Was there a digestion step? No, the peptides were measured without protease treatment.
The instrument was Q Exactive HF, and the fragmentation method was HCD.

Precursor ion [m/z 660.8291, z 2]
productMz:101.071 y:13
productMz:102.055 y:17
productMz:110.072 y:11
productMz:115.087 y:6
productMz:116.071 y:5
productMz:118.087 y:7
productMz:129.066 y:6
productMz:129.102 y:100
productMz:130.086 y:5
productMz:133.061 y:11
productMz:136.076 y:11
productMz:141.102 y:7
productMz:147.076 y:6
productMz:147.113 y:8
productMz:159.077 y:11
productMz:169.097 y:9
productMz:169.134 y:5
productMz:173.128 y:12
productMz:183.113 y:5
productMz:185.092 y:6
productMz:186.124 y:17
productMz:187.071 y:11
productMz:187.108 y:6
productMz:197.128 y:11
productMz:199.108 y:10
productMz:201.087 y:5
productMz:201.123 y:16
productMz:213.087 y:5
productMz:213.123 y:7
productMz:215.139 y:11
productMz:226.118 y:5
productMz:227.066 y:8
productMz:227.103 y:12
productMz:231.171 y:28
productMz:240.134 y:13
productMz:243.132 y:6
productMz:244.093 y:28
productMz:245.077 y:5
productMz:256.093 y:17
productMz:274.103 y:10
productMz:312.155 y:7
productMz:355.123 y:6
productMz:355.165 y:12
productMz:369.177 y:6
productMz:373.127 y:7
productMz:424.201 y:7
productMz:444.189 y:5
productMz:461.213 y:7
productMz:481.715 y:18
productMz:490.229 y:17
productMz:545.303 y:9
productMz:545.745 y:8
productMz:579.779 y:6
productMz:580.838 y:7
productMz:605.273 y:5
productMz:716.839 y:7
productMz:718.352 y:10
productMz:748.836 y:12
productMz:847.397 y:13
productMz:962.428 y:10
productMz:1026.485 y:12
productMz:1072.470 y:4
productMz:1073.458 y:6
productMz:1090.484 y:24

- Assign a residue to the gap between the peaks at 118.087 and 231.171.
  Taking the difference yields 113.084, in agreement with leucine or isoleucine (L/I), residue mass 113.084.

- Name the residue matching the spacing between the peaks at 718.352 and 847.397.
  Subtraction gives 129.045, which matches the residue mass of glutamate (E) (129.043).

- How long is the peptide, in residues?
  Residue count: 12.

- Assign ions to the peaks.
  y1 +V 118.087; y2 +I 231.171; b2 +GK 186.124; b4 +M(+15.99)Q 461.213; b6 +GS 605.273; b7 +L 718.352; b8 +E 847.397; b8²⁺ 424.201; b9 +D 962.428; b9²⁺ 481.715; b10 +Q 1090.484; b10²⁺ 545.745; b2-NH3 169.097; b4-NH3 444.189; b10-CH4SO 1026.485; b10-H2O 1072.470; b10-NH3 1073.458; imm(Q) 101.071; imm(E) 102.055

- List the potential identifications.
  - GKM(+15.99)QGSLEDQIV	99%

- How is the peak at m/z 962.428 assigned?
  mz=962.428; ion=b9; description=the first 9 residues (GKMQGSLED), charge 1+

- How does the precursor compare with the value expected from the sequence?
  That is an error of +3.4 ppm, since the calculated m/z is 660.8268.

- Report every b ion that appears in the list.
  b2, b4, b6, b7, b8, b9 and b10.

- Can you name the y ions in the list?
  y1 and y2.